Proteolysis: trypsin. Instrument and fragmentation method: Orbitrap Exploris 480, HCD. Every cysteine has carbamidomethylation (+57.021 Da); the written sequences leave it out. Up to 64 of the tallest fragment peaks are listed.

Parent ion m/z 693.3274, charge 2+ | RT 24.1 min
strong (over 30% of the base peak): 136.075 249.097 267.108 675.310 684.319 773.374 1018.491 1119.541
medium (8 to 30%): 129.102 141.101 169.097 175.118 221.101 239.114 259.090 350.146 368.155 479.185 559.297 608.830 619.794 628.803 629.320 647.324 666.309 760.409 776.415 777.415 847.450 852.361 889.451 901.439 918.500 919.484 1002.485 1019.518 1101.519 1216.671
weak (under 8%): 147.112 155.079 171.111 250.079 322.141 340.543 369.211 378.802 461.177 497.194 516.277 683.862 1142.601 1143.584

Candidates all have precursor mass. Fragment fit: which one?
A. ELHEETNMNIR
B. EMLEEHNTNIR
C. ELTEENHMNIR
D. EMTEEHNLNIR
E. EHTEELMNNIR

E. b and y ions matched to peaks: 3 for A, 2 for B, 2 for C, 2 for D and 10 for E.

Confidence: confident, 99%
Fragment assignments: [(175.118, "y1"), (239.114, "a2"), (249.097, "b2-H2O"), (259.090, "EE internal"), (267.108, "b2"), (350.146, "b3-H2O"), (368.155, "b3"), (479.185, "b4-H2O"), (497.194, "b4"), (619.794, "y10-H2O²⁺"), (628.803, "y10²⁺"), (647.324, "y5"), (684.319, "precursor-H2O²⁺"), (760.409, "y6"), (889.451, "y7"), (1018.491, "y8"), (1119.541, "y9")]